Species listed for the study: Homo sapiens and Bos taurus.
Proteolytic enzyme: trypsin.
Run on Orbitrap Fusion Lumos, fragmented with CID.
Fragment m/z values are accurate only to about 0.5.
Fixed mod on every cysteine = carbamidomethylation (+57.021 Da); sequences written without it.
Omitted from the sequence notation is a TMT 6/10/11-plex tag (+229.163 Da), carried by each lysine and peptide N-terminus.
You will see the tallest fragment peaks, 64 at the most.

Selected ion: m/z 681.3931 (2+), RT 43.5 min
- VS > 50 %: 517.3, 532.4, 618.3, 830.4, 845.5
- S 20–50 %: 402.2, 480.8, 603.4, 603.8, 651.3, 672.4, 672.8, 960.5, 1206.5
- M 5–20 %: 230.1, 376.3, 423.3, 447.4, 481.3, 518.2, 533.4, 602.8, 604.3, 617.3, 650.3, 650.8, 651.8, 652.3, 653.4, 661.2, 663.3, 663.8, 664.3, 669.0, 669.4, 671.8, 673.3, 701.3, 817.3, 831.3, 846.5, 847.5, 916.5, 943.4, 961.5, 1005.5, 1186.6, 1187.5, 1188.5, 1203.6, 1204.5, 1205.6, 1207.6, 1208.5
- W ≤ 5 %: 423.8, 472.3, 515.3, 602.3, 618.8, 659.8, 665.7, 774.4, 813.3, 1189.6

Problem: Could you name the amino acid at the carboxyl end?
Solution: Arginine, written R.

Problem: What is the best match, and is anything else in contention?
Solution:
1. GDDALEKR: 98%

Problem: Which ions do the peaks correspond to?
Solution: 845.5 y5; 517.3 b3; 830.4 b6; 532.4 y2; 672.4 precursor-H2O++; 480.8 y6++; 402.2 b2; 960.5 y6; 846.5 y5 isotope; 423.3 y5++; 518.2 b3 isotope; 1187.5 b7; 1188.5 b7 isotope; 831.3 b6 isotope; 533.4 y2 isotope; 961.5 y6 isotope; 661.2 y3; 701.3 b5; 774.4 y4; 515.3 y2-NH3

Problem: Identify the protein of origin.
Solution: Phosphoserine aminotransferase (PSAT1, Q9Y617, Homo sapiens), residues 312 to 319 (shared; other genes: 1).

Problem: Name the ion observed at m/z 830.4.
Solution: The ion at m/z 830.4 is b6, corresponding to the first 6 residues (GDDALE), charge 1+.

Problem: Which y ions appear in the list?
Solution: y2, y3, y4, y5 and y6.